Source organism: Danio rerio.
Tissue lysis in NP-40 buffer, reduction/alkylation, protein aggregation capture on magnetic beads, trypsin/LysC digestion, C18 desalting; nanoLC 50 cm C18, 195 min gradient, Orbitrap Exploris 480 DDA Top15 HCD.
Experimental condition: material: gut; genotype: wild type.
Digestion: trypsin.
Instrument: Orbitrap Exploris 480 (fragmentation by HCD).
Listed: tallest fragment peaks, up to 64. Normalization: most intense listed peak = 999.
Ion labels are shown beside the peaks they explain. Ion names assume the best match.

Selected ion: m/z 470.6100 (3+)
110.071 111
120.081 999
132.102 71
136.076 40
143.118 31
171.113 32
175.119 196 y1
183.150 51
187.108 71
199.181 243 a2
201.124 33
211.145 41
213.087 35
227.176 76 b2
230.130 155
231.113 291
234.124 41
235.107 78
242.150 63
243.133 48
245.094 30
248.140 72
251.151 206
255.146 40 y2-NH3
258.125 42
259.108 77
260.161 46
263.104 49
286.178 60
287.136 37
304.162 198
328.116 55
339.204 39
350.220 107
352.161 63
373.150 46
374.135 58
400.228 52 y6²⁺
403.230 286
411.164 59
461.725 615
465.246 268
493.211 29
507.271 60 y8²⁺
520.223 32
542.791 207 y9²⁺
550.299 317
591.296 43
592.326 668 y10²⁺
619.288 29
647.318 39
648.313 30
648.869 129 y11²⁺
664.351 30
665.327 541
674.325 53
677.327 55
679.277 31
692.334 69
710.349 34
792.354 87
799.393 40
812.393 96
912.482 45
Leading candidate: LIVAVDREEIPR
Posterior probability: 0.99
Not ruled out: none
Modifications: none; Elemental formula: C62H108N18O19; Calculated mass: 1408.8038 Da; Matched intensity: 21%; Bonds covered: 6 of 11; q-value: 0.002; Source protein: L-2-hydroxyglutarate dehydrogenase, mitochondrial (l2hgdh, B8A6D3); Location: 126-137; Protein's organism: Danio rerio; Order not fixed by the main ion series: V5-D6, R7-P11